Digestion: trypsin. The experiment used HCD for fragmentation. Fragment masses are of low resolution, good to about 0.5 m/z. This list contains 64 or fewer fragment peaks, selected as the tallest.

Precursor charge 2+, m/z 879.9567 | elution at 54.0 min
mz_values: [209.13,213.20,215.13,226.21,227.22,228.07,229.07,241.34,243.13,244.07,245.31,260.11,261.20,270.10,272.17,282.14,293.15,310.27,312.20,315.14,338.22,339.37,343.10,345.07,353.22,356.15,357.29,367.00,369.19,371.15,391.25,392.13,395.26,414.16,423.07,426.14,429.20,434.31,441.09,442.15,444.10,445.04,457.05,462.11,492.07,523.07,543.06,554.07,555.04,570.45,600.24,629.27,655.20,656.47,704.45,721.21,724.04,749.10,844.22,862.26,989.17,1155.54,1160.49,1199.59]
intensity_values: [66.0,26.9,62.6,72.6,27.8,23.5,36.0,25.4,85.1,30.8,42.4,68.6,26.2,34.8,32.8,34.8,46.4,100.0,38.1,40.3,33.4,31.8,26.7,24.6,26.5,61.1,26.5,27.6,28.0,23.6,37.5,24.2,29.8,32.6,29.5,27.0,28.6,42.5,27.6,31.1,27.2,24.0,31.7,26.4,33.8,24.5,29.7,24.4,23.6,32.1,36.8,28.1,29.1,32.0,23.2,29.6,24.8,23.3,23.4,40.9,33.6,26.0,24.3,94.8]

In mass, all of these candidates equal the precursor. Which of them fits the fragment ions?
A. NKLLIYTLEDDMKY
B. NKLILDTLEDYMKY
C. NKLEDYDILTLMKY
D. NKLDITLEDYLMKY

It's C: NKLEDYDILTLMKY.

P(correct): 0.99
Annotated peaks: 310.27 y2, 243.13 b2, 215.13 a2, 356.15 b3, 600.24 b5, 338.22 b3-H2O, 423.07 y3-H2O, 655.20 y5, 441.09 y3, 554.07 y4